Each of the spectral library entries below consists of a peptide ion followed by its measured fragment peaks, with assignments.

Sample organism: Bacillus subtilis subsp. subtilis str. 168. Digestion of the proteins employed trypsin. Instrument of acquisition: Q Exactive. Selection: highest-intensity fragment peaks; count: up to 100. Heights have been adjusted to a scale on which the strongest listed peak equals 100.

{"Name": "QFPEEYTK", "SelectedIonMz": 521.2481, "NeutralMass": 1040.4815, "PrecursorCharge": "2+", "peakList": [[101.071, 3, "a1"], [101.108, 2, "imm. K"], [102.056, 3, "imm. E"], [104.053, 3], [110.072, 39], [120.081, 33, "imm. F"], [129.066, 3], [129.102, 60, "y1-H2O"], [130.086, 18, "y1-NH3"], [136.076, 7, "imm. Y"], [138.066, 2], [147.113, 28, "y1"], [157.097, 3], [159.092, 4], [166.061, 1], [169.097, 1], [186.092, 12], [186.122, 5], [187.109, 1], [199.108, 11], [201.124, 9], [203.118, 8], [204.135, 18], [209.140, 4], [223.156, 1], [227.103, 20], [229.118, 2], [230.129, 50], [230.152, 2, "y2-H2O"], [231.113, 77], [237.135, 7], [239.113, 2], [242.187, 1], [248.139, 39, "a2"], [248.163, 6, "y2"], [258.124, 22, "b2-H2O"], [265.120, 2], [276.134, 6, "b2"], [315.167, 4], [328.150, 2], [333.178, 4], [348.167, 6], [356.145, 28, "int PEE"], [366.178, 19], [376.146, 1], [393.214, 1, "y3-H2O"], [394.159, 1, "int EYT"], [406.219, 3], [411.225, 14, "y3"], [422.154, 2, "int EEY"], [447.266, 2], [457.197, 3], [463.264, 1], [465.245, 2], [466.251, 2], [491.214, 7], [519.208, 13, "int PEEY"], [540.267, 18, "y4"], [575.302, 2], [576.304, 2], [592.266, 1], [594.290, 3], [595.297, 4], [602.244, 4], [609.307, 1], [613.260, 6, "b5-H2O"], [620.257, 3, "int PEEYT"], [646.373, 2], [651.297, 4, "y5-H2O"], [669.307, 16, "y5"], [674.372, 3], [675.372, 6], [686.400, 3], [708.379, 1], [730.338, 2], [745.444, 1], [748.351, 9, "y6-H2O"], [766.362, 100, "y6"], [776.324, 4, "b6-H2O"], [812.436, 16], [913.433, 2, "y7"], [1023.474, 9]]}
Match probability: 0.99